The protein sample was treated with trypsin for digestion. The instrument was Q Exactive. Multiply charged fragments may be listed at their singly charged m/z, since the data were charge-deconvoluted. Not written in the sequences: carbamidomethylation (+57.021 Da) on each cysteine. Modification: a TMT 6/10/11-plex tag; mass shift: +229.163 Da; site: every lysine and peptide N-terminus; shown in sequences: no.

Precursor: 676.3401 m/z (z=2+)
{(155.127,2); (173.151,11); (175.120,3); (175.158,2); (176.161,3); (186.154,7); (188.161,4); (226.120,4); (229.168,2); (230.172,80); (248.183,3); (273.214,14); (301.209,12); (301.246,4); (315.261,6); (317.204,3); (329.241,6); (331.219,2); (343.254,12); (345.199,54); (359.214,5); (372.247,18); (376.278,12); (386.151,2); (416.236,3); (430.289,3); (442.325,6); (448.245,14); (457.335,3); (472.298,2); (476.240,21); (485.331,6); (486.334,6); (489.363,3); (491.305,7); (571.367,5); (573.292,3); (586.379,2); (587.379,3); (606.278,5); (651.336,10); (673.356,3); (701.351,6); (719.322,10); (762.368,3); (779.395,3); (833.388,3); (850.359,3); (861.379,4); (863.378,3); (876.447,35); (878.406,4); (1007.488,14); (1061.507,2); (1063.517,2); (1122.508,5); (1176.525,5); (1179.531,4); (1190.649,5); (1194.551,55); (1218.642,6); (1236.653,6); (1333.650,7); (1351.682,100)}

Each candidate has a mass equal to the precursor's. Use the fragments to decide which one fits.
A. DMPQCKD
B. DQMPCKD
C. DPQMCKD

A; DMPQCKD.

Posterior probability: 0.99
Matched peaks: y2+ at 491.31 | y3+ at 651.34 | y4+ at 779.40 | y5+ at 876.45 | y6+ at 1007.49 | b1+ at 345.20 | b2+ at 476.24 | b3+ at 573.29 | b4+ at 701.35 | b5+ at 861.38 | b6+ at 1218.64 | y4-NH3+ at 762.37 | a1+ at 317.20 | a2+ at 448.25 | a4+ at 673.36 | a5+ at 833.39 | a6+ at 1190.65 | p+ at 1351.68 | internal PQC at 386.15 | tag ion at 230.17